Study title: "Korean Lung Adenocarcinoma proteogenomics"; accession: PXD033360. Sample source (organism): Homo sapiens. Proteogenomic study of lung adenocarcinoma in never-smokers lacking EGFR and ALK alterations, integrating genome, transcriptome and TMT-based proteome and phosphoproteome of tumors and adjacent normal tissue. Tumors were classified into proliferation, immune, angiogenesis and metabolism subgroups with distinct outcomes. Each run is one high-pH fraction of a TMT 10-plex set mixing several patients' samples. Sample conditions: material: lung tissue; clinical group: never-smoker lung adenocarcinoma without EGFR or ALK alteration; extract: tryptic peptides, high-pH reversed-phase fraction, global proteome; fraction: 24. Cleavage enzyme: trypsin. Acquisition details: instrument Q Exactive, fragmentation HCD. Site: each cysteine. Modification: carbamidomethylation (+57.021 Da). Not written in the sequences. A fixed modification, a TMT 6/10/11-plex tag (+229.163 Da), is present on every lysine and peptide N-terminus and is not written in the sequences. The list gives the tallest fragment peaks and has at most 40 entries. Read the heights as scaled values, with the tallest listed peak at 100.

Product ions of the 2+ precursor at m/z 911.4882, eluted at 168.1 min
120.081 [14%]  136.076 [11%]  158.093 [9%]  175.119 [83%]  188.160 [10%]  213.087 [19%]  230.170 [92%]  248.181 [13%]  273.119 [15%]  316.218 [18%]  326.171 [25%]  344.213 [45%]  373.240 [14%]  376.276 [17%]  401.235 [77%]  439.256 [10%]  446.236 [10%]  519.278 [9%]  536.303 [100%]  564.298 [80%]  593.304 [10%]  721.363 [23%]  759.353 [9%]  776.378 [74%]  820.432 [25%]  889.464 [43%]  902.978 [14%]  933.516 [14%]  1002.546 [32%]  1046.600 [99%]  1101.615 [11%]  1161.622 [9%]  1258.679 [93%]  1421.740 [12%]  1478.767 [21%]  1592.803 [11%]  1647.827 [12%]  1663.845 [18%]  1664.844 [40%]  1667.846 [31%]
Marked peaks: 120.081 (imm F), 136.076 (imm Y), 158.093 (y1-NH3), 175.119 (y1), 213.087 (internal PD), 230.170 (intact tag), 273.119 (y2-NH3), 316.218 (a1), 326.171 (internal PDL), 344.213 (b1), 373.240 (a2), 401.235 (b2), 439.256 (internal PDLI), 446.236 (y4), 536.303 (a3), 564.298 (b3), 593.304 (y5), 721.363 (y7), 759.353 (b5-NH3), 776.378 (b5), 820.432 (y8), 889.464 (b6), 902.978 (precursor-NH3++), 933.516 (y9), 1002.546 (b7), 1046.600 (y10), 1101.615 (b8), 1161.622 (y11), 1258.679 (y12), 1421.740 (y13), 1478.767 (y14)
Interpretation: NGYPDLIVGAFGVDR
Confidence in the match: 0.99
Next best: nothing close
Molecular formula: C80[13C]4H129N20[15N]O24
Calculated monoisotopic mass: 1820.9624 Da
Error: -0.3 ppm
Matched intensity: 87%
Backbone bonds with an ion: 11 of 14
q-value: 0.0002
Protein match: Integrin alpha-V (ITGAV, P06756)
Location: 447-461
Precursor neutral mass: 1820.962 Da
Order not shown by the fragments: G9-A10, G12-D14